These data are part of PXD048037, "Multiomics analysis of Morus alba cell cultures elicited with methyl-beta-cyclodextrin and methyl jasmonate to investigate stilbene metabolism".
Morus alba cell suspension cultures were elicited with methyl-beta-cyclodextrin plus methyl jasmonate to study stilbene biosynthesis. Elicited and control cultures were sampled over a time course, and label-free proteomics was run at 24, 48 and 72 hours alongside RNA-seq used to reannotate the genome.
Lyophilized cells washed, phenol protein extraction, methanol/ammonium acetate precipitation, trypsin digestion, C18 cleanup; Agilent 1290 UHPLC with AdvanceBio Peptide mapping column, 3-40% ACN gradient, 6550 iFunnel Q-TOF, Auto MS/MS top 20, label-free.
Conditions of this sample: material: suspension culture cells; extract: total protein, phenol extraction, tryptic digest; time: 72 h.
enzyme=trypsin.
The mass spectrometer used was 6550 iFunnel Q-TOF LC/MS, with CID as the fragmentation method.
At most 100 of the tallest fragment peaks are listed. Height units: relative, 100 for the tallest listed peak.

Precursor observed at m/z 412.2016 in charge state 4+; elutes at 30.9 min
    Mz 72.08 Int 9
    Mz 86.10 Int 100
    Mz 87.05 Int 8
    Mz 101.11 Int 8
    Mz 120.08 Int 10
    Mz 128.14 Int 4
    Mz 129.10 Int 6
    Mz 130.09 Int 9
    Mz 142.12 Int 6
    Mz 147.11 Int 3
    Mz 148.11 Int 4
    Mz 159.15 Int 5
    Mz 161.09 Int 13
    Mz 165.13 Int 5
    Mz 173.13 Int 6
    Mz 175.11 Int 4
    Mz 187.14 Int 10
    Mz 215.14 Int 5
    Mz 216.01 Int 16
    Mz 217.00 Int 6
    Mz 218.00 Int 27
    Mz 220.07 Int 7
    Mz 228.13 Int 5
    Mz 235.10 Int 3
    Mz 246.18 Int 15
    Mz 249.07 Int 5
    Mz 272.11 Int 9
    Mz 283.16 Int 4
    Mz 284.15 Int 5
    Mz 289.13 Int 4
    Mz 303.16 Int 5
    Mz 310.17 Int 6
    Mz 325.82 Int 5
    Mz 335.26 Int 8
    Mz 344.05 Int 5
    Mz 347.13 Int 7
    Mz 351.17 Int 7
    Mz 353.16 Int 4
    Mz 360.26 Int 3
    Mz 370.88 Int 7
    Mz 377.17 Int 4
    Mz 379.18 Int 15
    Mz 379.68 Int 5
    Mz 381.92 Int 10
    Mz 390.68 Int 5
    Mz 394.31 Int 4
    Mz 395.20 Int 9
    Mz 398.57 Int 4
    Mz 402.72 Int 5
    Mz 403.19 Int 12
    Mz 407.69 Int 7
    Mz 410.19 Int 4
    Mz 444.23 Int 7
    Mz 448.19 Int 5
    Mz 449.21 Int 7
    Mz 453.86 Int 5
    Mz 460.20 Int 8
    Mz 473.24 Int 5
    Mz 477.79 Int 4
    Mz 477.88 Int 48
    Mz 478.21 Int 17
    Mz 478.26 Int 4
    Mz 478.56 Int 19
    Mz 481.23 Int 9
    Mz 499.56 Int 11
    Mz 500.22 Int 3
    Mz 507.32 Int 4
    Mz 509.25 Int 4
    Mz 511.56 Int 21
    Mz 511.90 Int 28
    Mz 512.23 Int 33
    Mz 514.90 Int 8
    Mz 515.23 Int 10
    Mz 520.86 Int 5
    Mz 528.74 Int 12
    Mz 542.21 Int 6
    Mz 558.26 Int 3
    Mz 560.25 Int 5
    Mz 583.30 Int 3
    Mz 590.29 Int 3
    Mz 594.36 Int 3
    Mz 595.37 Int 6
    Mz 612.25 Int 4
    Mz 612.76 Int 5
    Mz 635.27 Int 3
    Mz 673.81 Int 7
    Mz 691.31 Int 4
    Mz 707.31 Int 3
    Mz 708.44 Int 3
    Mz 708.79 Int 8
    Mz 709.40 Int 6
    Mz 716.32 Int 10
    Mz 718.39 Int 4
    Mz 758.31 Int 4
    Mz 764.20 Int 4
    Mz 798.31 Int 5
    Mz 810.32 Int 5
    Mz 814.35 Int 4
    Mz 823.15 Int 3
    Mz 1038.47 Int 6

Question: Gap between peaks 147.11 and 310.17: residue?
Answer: The separation is 163.06, consistent with tyrosine (Y) at residue mass 163.06.

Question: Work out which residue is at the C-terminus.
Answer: Lysine, symbol K.

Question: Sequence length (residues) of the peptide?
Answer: 13 amino acid residues.

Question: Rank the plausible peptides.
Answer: LTSC(+57.02)KPSDFHYYK [high, 90%]

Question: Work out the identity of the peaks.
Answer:
| m/z | ion |
|---|---|
| 86.10 | immonium L/I |
| 101.11 | immonium K |
| 120.08 | immonium F |
| 130.09 | y1-NH3 |
| 147.11 | y1 |
| 187.14 | a2 |
| 215.14 | b2 |
| 284.15 | b3-H2O |
| 310.17 | y2 |
| 379.18 | y5^2 |
| 407.69 | p-H2O^4 |
| 473.24 | y3 |
| 477.88 | y11^3 |
| 511.56 | y12^3 |
| 511.90 | y12^3 13C |
| 512.23 | y12^3 13C2 |
| 528.74 | y8^2 |
| 590.29 | b5 |
| 707.31 | y11-H2O^2 |
| 716.32 | y11^2 |
| 1038.47 | y8-H2O |

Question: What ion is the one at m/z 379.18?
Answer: m/z 379.18 corresponds to y5^2, i.e. the last 5 residues (FHYYK), charge 2+.

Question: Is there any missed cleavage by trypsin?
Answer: Zero missed sites.

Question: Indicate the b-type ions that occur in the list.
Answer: b2 and b5.